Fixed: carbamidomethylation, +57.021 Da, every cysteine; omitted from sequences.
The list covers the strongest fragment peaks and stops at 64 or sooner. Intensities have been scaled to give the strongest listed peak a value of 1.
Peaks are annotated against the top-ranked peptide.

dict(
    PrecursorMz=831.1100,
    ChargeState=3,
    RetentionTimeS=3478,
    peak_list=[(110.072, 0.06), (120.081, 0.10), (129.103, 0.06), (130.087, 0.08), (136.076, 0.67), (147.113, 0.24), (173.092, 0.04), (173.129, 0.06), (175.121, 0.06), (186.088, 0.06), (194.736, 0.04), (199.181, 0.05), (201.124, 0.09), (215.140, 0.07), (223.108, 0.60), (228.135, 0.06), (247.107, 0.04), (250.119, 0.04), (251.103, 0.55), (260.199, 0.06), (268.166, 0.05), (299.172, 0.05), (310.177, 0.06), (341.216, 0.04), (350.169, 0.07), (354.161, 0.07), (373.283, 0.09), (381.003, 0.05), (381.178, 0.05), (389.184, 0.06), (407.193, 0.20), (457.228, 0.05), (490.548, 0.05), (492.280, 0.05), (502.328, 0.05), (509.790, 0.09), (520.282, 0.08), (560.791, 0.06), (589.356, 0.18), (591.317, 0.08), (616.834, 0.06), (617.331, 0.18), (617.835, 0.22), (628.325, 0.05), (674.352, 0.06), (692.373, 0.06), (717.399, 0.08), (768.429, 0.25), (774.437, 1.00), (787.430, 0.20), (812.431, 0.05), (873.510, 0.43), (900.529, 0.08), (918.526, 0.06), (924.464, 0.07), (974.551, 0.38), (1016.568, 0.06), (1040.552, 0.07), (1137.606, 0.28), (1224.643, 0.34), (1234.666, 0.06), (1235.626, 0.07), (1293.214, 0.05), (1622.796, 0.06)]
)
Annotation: [(147.113, "y1+"), (260.199, "y2+"), (373.283, "y3+"), (502.328, "y4+"), (589.356, "y5+"), (774.437, "y7+"), (873.510, "y8+"), (974.551, "y9+"), (1137.606, "y10+"), (1224.643, "y11+"), (251.103, "b2+"), (350.169, "b3+"), (407.193, "b4+"), (520.282, "b5+"), (591.317, "b6+"), (692.373, "b7+"), (918.526, "b9+"), (129.103, "y1-H2O+"), (130.087, "y1-NH3+"), (560.791, "y10-NH3++"), (389.184, "b4-H2O+"), (674.352, "b7-H2O+"), (787.430, "b8-H2O+"), (900.529, "b9-H2O+"), (223.108, "a2+"), (492.280, "a5+"), (173.092, "int AT"), (173.129, "int TV-CO"), (186.088, "int AN"), (201.124, "int TV"), (215.140, "int TL"), (299.172, "int IAN"), (341.216, "int VGIA"), (136.076, "Imm-Y")]
Candidates, best first: {"SYVGIATLIANYSYTVGQSELIK picked at isotope +1": "likely, 75%", "SYVGIATLIAN(+0.98)YSYTVGQSELIK": "long shot, 15%"}
Protein match: E3 ubiquitin-protein ligase HUWE1 (HUWE1, Q7Z6Z7)
Observed mass: 2490.308 Da (M+1 peak)

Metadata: Sampled organism(s): Homo sapiens. Digest: trypsin. Fragmentation was done with HCD.